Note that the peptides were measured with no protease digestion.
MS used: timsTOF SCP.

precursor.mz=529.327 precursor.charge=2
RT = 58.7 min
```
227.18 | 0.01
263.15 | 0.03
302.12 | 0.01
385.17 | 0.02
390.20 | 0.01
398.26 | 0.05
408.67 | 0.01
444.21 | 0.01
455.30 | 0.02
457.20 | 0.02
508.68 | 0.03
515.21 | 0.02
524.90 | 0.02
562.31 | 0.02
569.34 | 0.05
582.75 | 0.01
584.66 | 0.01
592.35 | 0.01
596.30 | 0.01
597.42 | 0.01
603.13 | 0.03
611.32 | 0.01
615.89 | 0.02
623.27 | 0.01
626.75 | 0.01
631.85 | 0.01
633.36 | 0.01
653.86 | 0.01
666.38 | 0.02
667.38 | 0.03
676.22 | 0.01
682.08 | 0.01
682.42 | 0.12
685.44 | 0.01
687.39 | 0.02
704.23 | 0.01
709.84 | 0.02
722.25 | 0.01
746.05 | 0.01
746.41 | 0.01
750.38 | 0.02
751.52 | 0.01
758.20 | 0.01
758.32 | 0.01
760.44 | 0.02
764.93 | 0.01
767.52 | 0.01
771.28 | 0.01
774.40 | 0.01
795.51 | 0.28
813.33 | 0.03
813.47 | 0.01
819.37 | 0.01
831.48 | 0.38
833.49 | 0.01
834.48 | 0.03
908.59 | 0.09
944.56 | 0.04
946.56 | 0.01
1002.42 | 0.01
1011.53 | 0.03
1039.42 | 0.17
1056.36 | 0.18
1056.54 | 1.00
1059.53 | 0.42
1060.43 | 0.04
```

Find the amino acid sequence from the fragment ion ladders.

Taking the precursor at m/z 529.327 with its charge of 2+, we get a neutral mass of 1056.639 Da.

y series, read from the C-terminus, beginning at water plus a proton (19.018):
y? 760.44: +741.42 = an unresolved gap
y? 831.48: +71.04 = A
y? 944.56: +113.08 = L/I
Last y ion to MH+: 113.09 = L/I

Stepping through the b ions from the N-terminus, beginning from a proton (1.007):
b2 227.18: +226.17 = possibly L/I + L/I
b? 569.34: +342.16 = an unresolved gap
b? 682.42: +113.08 = L/I
b? 795.51: +113.09 = L/I
b? 908.59: +113.08 = L/I
Spacing between the final b ion and MH+ minus water: 131.05 = M

Joining the ladders at b 569.34 and y 760.44: 271.13 = a gap (could be D + R, in either order)

Result: LLA[271.13 Da]LLLM, incomplete where a mass is shown. I and L are not distinguished.

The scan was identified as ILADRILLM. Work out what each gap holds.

271.13 = DR (calculated 271.128)
Calculated mass 1056.637 Da; observed 1056.639 Da.

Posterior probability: 99%
Ion assignments: b2 227.18 | b7++ 398.26 | b5 569.34 | b6 682.42 | y6 760.44 | a7 767.52 | b7 795.51 | y7-H2O 813.47 | y7 831.48 | b8 908.59 | y8 944.56